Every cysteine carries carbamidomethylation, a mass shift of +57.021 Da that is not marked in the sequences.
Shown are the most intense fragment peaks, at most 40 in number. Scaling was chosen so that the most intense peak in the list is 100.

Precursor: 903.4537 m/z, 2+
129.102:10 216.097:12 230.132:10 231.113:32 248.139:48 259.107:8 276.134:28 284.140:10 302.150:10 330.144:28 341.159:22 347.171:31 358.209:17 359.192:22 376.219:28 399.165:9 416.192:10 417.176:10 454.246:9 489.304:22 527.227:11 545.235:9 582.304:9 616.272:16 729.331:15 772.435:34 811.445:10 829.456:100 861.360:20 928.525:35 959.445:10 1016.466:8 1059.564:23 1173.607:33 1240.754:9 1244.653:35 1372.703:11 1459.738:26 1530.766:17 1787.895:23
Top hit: QFASQANMVGPWIQTK (near certain, 99%)
PTMs: none; Formula: C81H124N22O23S; Calculated mass: 1804.8930 Da; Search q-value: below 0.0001; Precursor neutral mass: 1804.893 Da
Annotated peaks: y1-H2O at 129.10 | int SQ at 216.10 | a2 at 248.14 | b2-NH3 at 259.11 | b2 at 276.13 | int PW at 284.14 | b3-NH3 at 330.14 | int GPW at 341.16 | b3 at 347.17 | y3-H2O at 358.21 | y3-NH3 at 359.19 | y3 at 376.22 | b4-H2O at 416.19 | b4-NH3 at 417.18 | int GPWI at 454.25 | y4 at 489.30 | b5-NH3 at 545.24 | b6-NH3 at 616.27 | b7-H2O at 729.33 | y6 at 772.44 | y7-H2O at 811.45 | y7 at 829.46 | b8-NH3 at 861.36 | y8 at 928.53 | b9-H2O at 959.45 | b10-H2O at 1016.47 | y9 at 1059.56 | y10 at 1173.61 | y11 at 1244.65 | y12 at 1372.70 | y13 at 1459.74 | y14 at 1530.77

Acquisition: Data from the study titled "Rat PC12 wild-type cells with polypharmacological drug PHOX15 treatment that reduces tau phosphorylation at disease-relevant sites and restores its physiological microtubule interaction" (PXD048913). Sampled organism(s): Rattus norvegicus. Proteins were proteolysed with trypsin. The instrument was Q Exactive.